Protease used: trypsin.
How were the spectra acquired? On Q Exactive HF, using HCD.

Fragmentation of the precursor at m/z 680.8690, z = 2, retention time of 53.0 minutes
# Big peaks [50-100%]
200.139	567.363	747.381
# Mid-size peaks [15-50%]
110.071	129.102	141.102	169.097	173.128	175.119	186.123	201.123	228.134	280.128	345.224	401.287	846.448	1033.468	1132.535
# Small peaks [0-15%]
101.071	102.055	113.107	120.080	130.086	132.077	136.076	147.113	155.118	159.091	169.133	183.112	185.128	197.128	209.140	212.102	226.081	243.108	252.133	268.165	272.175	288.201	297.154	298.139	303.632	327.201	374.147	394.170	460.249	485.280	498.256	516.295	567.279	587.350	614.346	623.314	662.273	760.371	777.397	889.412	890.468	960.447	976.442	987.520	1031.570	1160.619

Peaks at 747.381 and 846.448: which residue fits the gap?
The step is 99.067; valine (V) has residue mass 99.068 and matches it.

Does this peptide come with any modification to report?
Yes. What should be reported: carbamidomethylation on K4 and carbamidomethylation on C6.

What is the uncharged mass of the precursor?
1359.723 Da, where the mass equals 2 times (m/z − 1.00728).

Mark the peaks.
175.119 is y1 | 288.201 is y2 | 401.287 is y3 | 587.350 is y5 | 747.381 is y6 | 846.448 is y7 | 1031.570 is y8 | 516.295 is y8++ | 1160.619 is y9 | 201.123 is b2 | 614.346 is b5 | 960.447 is b8 | 183.112 is b2-H2O | 498.256 is b4-NH3 | 173.128 is a2 | 102.055 is imm E

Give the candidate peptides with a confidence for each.
SLEK(cam)VC(cam)ADLIR, 0.90

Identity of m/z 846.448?
m/z 846.448 is y7: the last 7 residues (VCADLIR), charge 1+.

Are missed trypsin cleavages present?
Count: 0.

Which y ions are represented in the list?
y1, y2, y3, y5, y6, y7, y8 and y9.